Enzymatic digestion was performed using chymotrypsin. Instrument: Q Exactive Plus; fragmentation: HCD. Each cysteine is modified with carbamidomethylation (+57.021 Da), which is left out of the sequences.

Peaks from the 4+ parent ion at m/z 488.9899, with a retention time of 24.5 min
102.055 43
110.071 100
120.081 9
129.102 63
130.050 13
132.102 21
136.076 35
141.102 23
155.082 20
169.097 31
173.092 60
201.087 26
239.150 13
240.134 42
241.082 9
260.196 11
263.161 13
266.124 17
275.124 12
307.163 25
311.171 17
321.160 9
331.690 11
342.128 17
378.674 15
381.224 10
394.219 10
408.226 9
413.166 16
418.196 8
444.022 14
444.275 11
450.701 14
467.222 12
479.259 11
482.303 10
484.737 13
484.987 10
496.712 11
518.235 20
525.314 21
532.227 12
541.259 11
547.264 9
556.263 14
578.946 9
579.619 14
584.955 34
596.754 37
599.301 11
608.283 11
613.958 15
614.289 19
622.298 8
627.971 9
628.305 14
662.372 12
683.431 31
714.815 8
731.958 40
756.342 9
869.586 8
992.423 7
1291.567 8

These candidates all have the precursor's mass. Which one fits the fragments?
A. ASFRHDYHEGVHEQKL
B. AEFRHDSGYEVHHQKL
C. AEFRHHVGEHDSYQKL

B = AEFRHDSGYEVHHQKL. b and y ion matches: 4 for A, 19 for B and 6 for C.

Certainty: very strong, 99%
Marked peaks:
102.06: Imm-E
110.07: Imm-H
120.08: Imm-F
132.10: y1+
136.08: Imm-Y
173.09: a2+
201.09: b2+
260.20: y2+
263.16: y4++
266.12: HQ internal
275.12: HH internal
321.16: b5++
331.69: y5++
378.67: b6++
381.22: y6++
394.22: HQK internal
450.70: b8++
484.74: p-NH3++++
484.99: p-NH3++++ isotope
525.31: y4+
532.23: b9++
556.26: FRHD internal
584.96: y14+++
596.75: b10++
599.30: y10++
627.97: y15+++
628.31: y15+++ isotope
662.37: y5+
714.82: b12++
756.34: b6+
1291.57: b11+